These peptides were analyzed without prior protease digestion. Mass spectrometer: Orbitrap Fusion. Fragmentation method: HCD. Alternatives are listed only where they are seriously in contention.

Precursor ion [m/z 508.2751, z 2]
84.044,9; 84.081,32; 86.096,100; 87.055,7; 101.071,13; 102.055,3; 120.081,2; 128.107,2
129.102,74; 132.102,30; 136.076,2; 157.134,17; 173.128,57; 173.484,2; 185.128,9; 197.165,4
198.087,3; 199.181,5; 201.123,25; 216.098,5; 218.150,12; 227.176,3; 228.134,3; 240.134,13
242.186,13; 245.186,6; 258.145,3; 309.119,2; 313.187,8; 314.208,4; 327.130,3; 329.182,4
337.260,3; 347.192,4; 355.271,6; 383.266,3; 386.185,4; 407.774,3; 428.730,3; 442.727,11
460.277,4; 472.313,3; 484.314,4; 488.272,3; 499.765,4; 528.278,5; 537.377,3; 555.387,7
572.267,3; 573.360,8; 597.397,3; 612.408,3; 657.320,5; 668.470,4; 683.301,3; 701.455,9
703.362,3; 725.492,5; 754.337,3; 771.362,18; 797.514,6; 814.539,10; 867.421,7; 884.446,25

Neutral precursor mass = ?
The calculation (m/z − 1.00728) × 2 returns 1014.536 Da.

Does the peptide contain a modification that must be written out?
No reportable modification.

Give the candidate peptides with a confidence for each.
ALQSQENLI
Match probability: 98%
Alternative assignments: none

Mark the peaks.
132.102	y1
245.186	y2
488.272	y4
703.362	y6
185.128	b2
313.187	b3
528.278	b5
657.320	b6
771.362	b7
884.446	b8
227.176	y2-18
754.337	b7-17
867.421	b8-17
157.134	a2
499.765	parent-17^2+
329.182	internal LQS
84.044	imm E-18
86.096	imm L/I
87.055	imm N
101.071	imm Q
102.055	imm E
Further peaks fit a co-eluting peptide: SLLKIIEKA (2+, m/z 507.83): b2 201.123, y2 218.150, b3 314.208, y3 347.192, y4 460.277, b5 555.387, y5 573.360, b6 668.470, y6 701.455, b7 797.514, y7 814.539